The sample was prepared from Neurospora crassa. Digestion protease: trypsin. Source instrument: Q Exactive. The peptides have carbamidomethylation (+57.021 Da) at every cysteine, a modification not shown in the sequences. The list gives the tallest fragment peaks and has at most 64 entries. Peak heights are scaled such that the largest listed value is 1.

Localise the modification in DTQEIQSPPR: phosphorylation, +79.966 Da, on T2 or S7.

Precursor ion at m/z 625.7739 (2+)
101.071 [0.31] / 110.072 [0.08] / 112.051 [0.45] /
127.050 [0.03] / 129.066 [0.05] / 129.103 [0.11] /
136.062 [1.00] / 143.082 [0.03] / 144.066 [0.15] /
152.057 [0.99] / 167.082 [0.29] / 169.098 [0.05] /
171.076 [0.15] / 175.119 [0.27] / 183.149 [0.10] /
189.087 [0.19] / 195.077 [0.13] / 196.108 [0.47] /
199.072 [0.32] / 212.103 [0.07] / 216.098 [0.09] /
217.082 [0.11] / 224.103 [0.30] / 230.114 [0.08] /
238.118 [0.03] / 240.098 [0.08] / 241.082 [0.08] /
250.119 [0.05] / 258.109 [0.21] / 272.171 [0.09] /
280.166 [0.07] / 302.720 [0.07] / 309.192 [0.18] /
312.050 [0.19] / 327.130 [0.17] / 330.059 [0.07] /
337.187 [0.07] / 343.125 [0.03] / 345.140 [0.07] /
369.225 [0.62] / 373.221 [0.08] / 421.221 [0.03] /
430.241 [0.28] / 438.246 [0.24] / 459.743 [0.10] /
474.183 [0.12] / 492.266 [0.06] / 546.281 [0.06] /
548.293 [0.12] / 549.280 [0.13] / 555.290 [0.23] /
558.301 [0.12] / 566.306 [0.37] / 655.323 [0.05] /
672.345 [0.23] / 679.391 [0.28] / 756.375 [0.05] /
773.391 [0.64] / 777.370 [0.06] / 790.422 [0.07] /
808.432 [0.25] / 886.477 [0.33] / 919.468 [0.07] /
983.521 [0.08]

A fit to b2 at 217.082, b3 at 345.140 and b4 at 474.183 is obtained with S7 and not with T2. Localized to S7: DTQEIQS[Phospho]PPR.

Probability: 0.99
Fragment assignments: 175.119 -> y1, 272.171 -> y2, 369.225 -> y3, 777.370 -> y6, 217.082 -> b2, 345.140 -> b3, 474.183 -> b4, 438.246 -> y4-H3PO4, 566.306 -> y5-H3PO4, 679.391 -> y6-H3PO4, 808.432 -> y7-H3PO4, 199.072 -> b2-H2O, 327.130 -> b3-H2O, 189.087 -> a2, 101.071 -> Imm-Q